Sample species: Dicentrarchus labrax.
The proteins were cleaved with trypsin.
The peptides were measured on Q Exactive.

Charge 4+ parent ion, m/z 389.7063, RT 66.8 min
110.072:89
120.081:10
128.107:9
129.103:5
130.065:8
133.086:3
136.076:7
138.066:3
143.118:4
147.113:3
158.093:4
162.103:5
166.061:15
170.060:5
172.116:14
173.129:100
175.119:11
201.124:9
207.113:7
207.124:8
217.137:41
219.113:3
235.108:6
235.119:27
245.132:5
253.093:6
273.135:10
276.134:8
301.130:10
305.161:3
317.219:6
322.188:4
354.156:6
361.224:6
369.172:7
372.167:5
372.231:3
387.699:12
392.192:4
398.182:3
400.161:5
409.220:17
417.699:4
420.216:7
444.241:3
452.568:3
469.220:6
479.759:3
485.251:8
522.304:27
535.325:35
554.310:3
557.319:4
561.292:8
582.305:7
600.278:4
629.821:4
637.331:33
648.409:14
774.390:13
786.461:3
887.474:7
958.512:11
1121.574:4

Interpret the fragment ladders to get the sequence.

Taking the precursor at m/z 389.7063 with its charge of 4+, we get a neutral mass of 1554.796 Da.

Reading the y ions from the C-terminus, with water plus a proton (19.018) as the start:
y1 175.119: +156.101 = R
y2 322.188: +147.069 = F
y3 409.220: +87.032 = S
y4 522.304: +113.084 = L/I
y5 637.331: +115.027 = D
y6 774.390: +137.059 = H
y7 887.474: +113.084 = L/I
y8 958.512: +71.038 = A
y9 1121.574: +163.062 = Y
Remainder from the last y ion to MH+: 434.23 = an unread stretch

That gives (434.23 Da)YALHDLSFR; these steps do not settle the rest. Any L could be I.

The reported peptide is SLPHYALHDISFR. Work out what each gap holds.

SLPH accounts for the 434.23 gap (calc. 434.228).
Peptide mass: 1554.794 Da (calculated).

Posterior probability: 0.99
Identified fragments: 110.072 = immonium H, 120.081 = immonium F, 136.076 = immonium Y, 158.093 = y1-NH3, 173.129 = a2, 175.119 = y1, 201.124 = b2, 207.113 = int YA-CO, 207.124 = int PH-CO, 235.108 = int YA, 235.119 = int PH, 253.093 = int HD, 273.135 = int HY-CO, 301.130 = int HY, 305.161 = y2-NH3, 322.188 = y2, 372.167 = int HYA, 387.699 = y6++, 392.192 = y3-NH3, 398.182 = int PHY, 409.220 = y3, 420.216 = y10+++, 444.241 = y7++, 452.568 = y11+++, 469.220 = int PHYA, 479.759 = y8++, 485.251 = int HYAL, 522.304 = y4, 561.292 = y9++, 582.305 = int PHYAL, 629.821 = y10++, 637.331 = y5, 774.390 = y6, 887.474 = y7, 958.512 = y8, 1121.574 = y9